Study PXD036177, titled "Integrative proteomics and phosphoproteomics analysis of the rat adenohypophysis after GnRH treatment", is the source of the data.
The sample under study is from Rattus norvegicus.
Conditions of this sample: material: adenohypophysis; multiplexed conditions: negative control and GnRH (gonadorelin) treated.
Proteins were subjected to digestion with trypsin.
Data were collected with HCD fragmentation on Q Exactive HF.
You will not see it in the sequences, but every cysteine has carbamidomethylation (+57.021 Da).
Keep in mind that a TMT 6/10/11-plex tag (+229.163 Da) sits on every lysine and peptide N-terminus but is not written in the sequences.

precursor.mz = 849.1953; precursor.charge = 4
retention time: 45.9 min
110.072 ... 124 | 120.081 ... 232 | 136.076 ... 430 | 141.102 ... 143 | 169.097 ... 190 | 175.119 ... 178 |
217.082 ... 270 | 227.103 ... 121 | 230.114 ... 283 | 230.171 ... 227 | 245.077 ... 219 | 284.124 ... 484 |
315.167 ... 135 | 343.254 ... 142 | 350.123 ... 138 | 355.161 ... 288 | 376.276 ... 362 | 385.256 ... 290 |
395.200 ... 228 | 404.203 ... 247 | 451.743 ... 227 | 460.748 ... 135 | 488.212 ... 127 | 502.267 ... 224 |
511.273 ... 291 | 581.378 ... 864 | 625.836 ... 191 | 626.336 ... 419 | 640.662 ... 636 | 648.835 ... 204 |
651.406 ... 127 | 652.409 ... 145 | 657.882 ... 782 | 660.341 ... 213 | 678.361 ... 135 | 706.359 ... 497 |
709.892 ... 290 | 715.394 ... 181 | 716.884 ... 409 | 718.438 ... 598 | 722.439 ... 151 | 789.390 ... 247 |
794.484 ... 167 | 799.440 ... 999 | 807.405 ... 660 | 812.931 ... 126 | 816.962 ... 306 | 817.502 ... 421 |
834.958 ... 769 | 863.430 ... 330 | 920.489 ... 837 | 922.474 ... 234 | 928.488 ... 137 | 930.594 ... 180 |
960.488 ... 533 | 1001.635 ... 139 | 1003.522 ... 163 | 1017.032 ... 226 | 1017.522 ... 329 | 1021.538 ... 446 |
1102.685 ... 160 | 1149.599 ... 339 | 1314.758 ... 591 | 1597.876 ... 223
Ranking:
- SSSSQTLTQFDSNIAPADPDTAIVHPVPIR - 99%
PTMs: only the fixed ones; Chemical formula: C145[13C]4H238N39[15N]O50; Calculated monoisotopic mass: 3392.7415 Da; Explained intensity: 60%; Precursor neutral mass: 3392.752 Da; Order not shown by the fragments: S1-Q5, F10-I14, P16-A17, P19-D20, P26-V27, P28-I29
Ions assigned:
- y_1, 175.119
- y_3, 385.256
- y_5, 581.378
- y_6, 718.438
- y_7, 817.502
- y_8, 930.594
- y_9, 1001.635
- y_10, 1102.685
- y_12, 1314.758
- y_12^2, 657.882
- y_13^2, 715.394
- y_15, 1597.876
- y_15^2, 799.440
- y_16^2, 834.958
- b_5, 706.359
- b_6, 807.405
- b_7, 920.489
- b_8, 1021.538
- b_9, 1149.599
- b_6-H2O, 789.390
- b_8-H2O, 1003.522
- a_5, 678.361
- AP-CO internal, 141.102
- AP internal, 169.097
- DT internal, 217.082
- QT internal, 230.114
- PAD internal, 284.124
- SNI internal, 315.167
- APAD internal, 355.161
- imm H, 110.072
- imm F, 120.081
- intact tag, 230.171